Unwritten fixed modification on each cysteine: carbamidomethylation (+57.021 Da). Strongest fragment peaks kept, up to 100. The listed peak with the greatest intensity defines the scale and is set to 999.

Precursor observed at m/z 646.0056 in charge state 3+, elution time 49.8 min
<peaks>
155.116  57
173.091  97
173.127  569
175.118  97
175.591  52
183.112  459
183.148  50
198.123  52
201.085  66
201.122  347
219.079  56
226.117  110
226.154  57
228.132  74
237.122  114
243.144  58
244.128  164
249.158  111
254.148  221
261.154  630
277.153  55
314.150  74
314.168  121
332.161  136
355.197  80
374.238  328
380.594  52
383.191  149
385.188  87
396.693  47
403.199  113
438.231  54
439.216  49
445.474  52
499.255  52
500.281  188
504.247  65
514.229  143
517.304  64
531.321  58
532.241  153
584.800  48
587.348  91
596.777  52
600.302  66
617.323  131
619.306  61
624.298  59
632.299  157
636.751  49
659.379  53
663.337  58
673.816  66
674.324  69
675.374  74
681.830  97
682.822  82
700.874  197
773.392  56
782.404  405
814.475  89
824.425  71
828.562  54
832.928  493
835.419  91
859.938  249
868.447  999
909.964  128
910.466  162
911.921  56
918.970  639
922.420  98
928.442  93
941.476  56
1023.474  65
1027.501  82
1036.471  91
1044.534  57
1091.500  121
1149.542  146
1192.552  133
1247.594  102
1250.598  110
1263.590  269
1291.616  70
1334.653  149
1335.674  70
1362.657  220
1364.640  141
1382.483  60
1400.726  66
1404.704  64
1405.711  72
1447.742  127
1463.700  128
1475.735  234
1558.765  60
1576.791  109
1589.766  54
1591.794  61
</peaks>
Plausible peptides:
- VTATYSLRDDGGLNVINK: 99%
Elemental formula: C83H138N24O29
Calculated mass: 1935.0062 Da
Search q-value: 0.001
Precursor neutral mass: 1934.995 Da
Explained peaks: 868.447 is y16^2; 918.970 is y17^2; 261.154 is y2; 173.127 is a2; 832.928 is y15^2; 183.112 is b2-H2O; 782.404 is y14^2; 201.122 is b2; 374.238 is y3; 859.938 is y16-NH3^2; 254.148 is b3-H2O; 700.874 is y13^2; 244.128 is y2-NH3; 910.466 is y17-H2O^2 13C; 1463.700 is b14; 909.964 is y17-H2O^2; 173.091 is TA internal; 587.348 is y5; 814.475 is y8; 1027.501 is y10-NH3; 355.197 is b4-H2O; 228.132 is LN internal; 243.144 is y2-H2O; 1044.534 is y10; 773.392 is y14-H2O^2; 438.231 is b8-NH3^2

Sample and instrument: Protein digestion was performed with trypsin. Instrument used: Orbitrap Fusion Lumos. Fragmentation used: HCD.